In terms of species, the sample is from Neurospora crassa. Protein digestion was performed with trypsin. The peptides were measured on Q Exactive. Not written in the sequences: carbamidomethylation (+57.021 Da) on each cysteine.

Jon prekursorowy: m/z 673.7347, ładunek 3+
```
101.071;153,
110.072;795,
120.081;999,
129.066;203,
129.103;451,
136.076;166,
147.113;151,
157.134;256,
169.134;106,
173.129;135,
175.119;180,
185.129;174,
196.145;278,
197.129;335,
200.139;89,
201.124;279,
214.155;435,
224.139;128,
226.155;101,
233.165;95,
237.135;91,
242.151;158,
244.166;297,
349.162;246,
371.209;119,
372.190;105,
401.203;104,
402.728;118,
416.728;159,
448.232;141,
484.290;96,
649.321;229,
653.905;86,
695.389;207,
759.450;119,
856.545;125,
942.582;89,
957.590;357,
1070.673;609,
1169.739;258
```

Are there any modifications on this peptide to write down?
No, nothing to report.

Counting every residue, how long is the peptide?
17 residues in total.

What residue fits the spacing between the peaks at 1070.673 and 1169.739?
The gap comes to 99.066. The residue that fits is valine (V), residue mass 99.068.

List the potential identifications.
QIFLPNHVITFVRPLPK
Estimated probability: 0.99

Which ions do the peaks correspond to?
147.113: y1+ +K
244.166: y2+ +P
856.545: y7+
957.590: y8+ +T
1070.673: y9+ +I
1169.739: y10+ +V
653.905: y11++ +H
759.450: y13++ +PN
242.151: b2+ +QI
129.103: y1-H2O+
226.155: y2-H2O+
224.139: b2-H2O+
371.209: b3-H2O+
372.190: b3-NH3+
484.290: b4-H2O+
695.389: b6-H2O+
416.728: b7-H2O++
101.071: a1+
214.155: a2+
237.135: internal HV
349.162: internal PNH
448.232: internal PNHV
110.072: imm H
120.081: imm F

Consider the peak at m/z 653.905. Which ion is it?
The peak at m/z 653.905 is y11++: the last 11 residues (HVITFVRPLPK), charge 2+.

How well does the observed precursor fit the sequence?
The error is -0.3 ppm, given a calculated m/z of 673.7349.